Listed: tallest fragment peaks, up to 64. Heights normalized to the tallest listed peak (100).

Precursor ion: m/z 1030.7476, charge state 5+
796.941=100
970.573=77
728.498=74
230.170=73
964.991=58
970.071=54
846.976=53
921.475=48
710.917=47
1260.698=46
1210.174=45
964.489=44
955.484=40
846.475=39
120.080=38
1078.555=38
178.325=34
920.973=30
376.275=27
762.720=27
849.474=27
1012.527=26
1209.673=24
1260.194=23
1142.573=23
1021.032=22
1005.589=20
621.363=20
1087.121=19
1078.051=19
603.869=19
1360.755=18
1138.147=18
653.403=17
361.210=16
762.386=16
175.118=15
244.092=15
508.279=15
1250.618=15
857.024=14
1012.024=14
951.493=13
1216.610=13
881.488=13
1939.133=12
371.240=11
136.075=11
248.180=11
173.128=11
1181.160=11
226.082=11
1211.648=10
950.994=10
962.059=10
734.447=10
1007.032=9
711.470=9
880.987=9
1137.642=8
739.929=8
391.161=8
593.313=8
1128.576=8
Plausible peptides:
1) (+229.16)-MFIIDK(+229.16)VDGDVC(+45.99)SLNEFSITGSTYAPEGEVLK(+229.16)NDK(+229.16)PVR	very strong, 99%
Chemical formula: C217[13C]16H374N50[15N]4O69S3; Calculated monoisotopic mass: 5148.6997 Da; Mass error: +0.4 ppm; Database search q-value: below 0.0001; Protein: Sarcoplasmic/endoplasmic reticulum calcium ATPase 1 (Atp2a1, Q8R429); Taxon: Mus musculus; Order not fixed by the main ion series: G9-D10, F17-I19, P26-E27, G28-D34, P36-V37
Interpreted peaks: 175.118: y1, 371.240: y3, 728.498: y4, 857.024: y11++, 1939.133: y13, 970.071: y13++, 1005.589: y14++, 1087.121: y15++, 1137.642: y16++, 1181.160: y17++, 1209.673: y18++, 1260.194: y19++, 361.210: b1, 508.279: b2, 621.363: b3, 734.447: b4, 849.474: b5, 603.869: b6++, 653.403: b7++, 710.917: b8++, 796.941: b10++, 846.475: b11++, 920.973: b12++, 964.489: b13++, 1021.032: b14++, 1078.051: b15++, 1142.573: b16++, 711.470: y4-NH3, 955.484: b13-H2O++, 1012.024: b14-H2O++, 1250.618: b18-H2O++, 226.082: internal NE-H2O, 244.092: internal NE, 391.161: internal NEF, 120.080: imm. F, 136.075: imm. Y, 230.170: tag ion, 846.976: b11++ 13C, 921.475: b12++ 13C, 964.991: b13++ 13C, 970.573: y13++ 13C, 1012.527: b14-H2O++ 13C, 1078.555: b15++ 13C, 1138.147: y16++ 13C, 1210.174: y18++ 13C, 1260.698: y19++ 13C

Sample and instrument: The material is from Mus musculus. Conditions of this sample: strain: C57BL/6J; material: quadriceps muscle; extract: TiO2 phosphopeptide enrichment (acetyl-lysine flow-through); sex: female; mixed groups: young, aged, aged + Corylin, pooled reference. The protease used was trypsin. The data come from Orbitrap Fusion Lumos.